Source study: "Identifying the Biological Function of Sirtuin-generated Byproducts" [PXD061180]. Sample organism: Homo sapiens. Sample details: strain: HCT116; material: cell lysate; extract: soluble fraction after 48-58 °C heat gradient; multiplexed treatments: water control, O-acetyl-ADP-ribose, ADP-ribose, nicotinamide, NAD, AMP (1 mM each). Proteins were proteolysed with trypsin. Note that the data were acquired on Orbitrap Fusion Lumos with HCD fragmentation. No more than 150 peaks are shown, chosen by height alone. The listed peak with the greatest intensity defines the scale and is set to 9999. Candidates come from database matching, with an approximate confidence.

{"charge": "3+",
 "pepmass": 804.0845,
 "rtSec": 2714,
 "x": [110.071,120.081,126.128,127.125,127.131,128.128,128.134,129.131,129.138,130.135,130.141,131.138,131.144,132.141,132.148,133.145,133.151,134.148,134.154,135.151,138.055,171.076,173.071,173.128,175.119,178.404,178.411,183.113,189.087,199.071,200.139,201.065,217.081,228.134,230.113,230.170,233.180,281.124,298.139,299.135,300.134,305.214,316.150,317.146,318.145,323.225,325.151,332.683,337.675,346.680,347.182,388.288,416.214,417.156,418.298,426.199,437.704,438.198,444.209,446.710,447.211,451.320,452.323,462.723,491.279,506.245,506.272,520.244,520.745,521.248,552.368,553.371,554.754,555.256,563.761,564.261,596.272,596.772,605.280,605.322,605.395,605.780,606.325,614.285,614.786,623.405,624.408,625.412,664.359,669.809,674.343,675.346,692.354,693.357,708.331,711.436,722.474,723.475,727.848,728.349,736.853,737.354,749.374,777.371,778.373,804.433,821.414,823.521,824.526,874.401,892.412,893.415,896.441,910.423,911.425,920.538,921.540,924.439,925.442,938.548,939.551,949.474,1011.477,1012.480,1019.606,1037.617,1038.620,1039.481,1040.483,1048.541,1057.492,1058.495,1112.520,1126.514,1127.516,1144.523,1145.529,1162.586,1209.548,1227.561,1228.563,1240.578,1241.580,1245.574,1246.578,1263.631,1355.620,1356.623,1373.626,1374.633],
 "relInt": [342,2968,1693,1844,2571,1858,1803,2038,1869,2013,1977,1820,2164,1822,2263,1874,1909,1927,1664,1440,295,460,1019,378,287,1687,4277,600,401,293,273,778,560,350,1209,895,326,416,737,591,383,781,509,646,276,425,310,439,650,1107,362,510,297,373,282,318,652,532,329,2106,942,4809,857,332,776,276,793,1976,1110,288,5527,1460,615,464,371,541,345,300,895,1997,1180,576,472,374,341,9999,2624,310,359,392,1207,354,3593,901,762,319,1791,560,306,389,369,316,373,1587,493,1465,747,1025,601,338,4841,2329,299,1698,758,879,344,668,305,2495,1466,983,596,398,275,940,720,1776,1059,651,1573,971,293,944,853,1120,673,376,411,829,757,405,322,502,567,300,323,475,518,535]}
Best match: (+304.21)-GENSW(+31.99)FSTQVDTVATK(+304.21)
Probability: 90%
Could also be: none in contention
Calculated monoisotopic mass: 2409.2309 Da | Precursor mass error: +0.3 ppm | Bonds covered: 14 of 15 | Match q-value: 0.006 | Protein: Amino acid transporter heavy chain SLC3A2 (SLC3A2, P08195) | Position in protein: 314-329 | Order taken from the database: G1-E2
Peaks accounted for: y1 +K(+304.21) = 451.320; y2 +T = 552.368; y3 +A = 623.405; y4 +V = 722.474; y5 +T = 823.521; y6 +D = 938.548; y7 +V = 1037.617; b2 +(+304.21)-GE = 491.279; b3 +N = 605.322; b4 +S = 692.354; b5 +W(+31.99) = 910.423; b6 +F = 1057.492; b7 +S = 1144.523; b8 +T = 1245.574; b9 +Q = 1373.626; y3-H2O = 605.395; y6-H2O = 920.538; y7-H2O = 1019.606; b4-H2O = 674.343; b5-H2O = 892.412; b6-H2O = 1039.481; b7-H2O = 1126.514; b8-H2O = 1227.561; b9-H2O = 1355.620; a4 = 664.359; int(ST-H2O) = 171.076; int(ST) = 189.087; int(DT-H2O) = 199.071; int(QV-CO) = 200.139; int(DT) = 217.081; int(QV) = 228.134; int(TQ) = 230.113; int(VDT-H2O) = 298.139; int(STQ-H2O) = 299.135; int(VDT) = 316.150; int(STQ) = 317.146; int(STQV) = 416.214; int(TQVD) = 444.209; imm F = 120.081; cleaved tag = 305.214; reporter = 126.128; reporter = 127.125; reporter = 127.131; reporter = 128.128; reporter = 128.134; reporter = 129.131; reporter = 129.138; reporter = 130.135; reporter = 130.141; reporter = 131.138; reporter = 131.144; reporter = 132.141; reporter = 132.148; reporter = 133.145; reporter = 133.151; reporter = 134.148; reporter = 134.154; reporter = 135.151; y1 M+1 = 452.323; y2 M+1 = 553.371; b3 M+1 = 606.325; y3 M+1 = 624.408; y3 M+2 = 625.412; b4-H2O M+1 = 675.346; b4 M+1 = 693.357; y4 M+1 = 723.475; y5 M+1 = 824.526; b5-H2O M+1 = 893.415; b5 M+1 = 911.425; y6-H2O M+1 = 921.540; y6 M+1 = 939.551; y7 M+1 = 1038.620; b6-H2O M+1 = 1040.483; b6 M+1 = 1058.495; b7-H2O M+1 = 1127.516; b7 M+1 = 1145.529; b8-H2O M+1 = 1228.563; b8 M+1 = 1246.578; b9-H2O M+1 = 1356.623; b9 M+1 = 1374.633